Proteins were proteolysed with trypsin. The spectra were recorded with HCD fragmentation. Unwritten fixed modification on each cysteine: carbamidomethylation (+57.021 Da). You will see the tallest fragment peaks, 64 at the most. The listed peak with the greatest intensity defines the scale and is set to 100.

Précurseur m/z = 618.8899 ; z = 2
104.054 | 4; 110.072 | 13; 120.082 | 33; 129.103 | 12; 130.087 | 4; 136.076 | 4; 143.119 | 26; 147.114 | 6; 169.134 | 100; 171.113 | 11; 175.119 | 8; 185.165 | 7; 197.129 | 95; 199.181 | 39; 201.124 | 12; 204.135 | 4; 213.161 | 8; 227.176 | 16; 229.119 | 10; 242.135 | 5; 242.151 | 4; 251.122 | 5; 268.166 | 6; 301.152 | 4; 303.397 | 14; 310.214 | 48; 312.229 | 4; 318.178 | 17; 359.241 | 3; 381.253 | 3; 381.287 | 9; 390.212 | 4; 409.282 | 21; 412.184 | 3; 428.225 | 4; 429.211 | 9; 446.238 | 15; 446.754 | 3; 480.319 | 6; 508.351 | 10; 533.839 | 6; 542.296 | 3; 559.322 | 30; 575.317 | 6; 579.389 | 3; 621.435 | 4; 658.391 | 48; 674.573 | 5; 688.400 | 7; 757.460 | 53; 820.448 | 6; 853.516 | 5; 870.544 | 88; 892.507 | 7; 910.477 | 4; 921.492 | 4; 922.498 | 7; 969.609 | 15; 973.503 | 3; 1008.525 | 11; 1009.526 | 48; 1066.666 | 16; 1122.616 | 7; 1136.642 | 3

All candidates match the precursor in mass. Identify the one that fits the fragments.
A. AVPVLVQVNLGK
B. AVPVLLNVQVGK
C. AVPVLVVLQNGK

C; AVPVLVVLQNGK.

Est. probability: 0.99
Peaks accounted for: 129.10 -> y1-H2O+ | 130.09 -> y1-NH3+ | 143.12 -> a2+ | 147.11 -> y1+ | 171.11 -> b2+ | 204.14 -> y2+ | 268.17 -> b3+ | 301.15 -> y3-NH3+ | 310.21 -> internal-PVL | 312.23 -> internal-VLV | 318.18 -> y3+ | 409.28 -> internal-VPVL | 428.23 -> y4-H2O+ | 429.21 -> y4-NH3+ | 446.24 -> y4+ | 480.32 -> b5+ | 508.35 -> internal-PVLVV | 533.84 -> y10++ | 542.30 -> y5-NH3+ | 559.32 -> y5+ | 579.39 -> b6+ | 621.44 -> internal-PVLVVL | 658.39 -> y6+ | 757.46 -> y7+ | 853.52 -> y8-NH3+ | 870.54 -> y8+ | 969.61 -> y9+ | 1066.67 -> y10+